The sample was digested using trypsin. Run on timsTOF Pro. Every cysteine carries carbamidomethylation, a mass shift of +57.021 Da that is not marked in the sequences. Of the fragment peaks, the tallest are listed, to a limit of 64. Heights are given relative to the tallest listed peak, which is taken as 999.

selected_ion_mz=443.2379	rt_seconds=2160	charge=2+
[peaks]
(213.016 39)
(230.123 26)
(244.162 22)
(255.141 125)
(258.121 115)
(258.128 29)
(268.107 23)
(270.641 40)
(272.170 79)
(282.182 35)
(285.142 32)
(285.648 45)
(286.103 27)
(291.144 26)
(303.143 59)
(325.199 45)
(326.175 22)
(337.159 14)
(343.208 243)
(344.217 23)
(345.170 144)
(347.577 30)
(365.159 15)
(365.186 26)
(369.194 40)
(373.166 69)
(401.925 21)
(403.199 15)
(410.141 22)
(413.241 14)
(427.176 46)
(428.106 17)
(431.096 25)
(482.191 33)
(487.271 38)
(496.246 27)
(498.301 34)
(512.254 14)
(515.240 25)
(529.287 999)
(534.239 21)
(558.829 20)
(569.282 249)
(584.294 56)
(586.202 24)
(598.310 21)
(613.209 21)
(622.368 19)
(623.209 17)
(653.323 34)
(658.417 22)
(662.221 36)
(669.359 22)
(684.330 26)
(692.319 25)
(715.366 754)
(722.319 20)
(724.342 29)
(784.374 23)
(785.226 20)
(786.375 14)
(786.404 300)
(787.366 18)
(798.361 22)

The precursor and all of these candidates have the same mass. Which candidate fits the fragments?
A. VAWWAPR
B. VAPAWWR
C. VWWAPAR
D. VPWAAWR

A, i.e. VAWWAPR.

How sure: 99%
What each peak is:
internal AW	258.121
y2	272.170
y3-H2O	325.199
y3	343.208
internal WW-CO	345.170
internal WW	373.166
internal AWWA	515.240
y4	529.287
y5	715.366
y6	786.404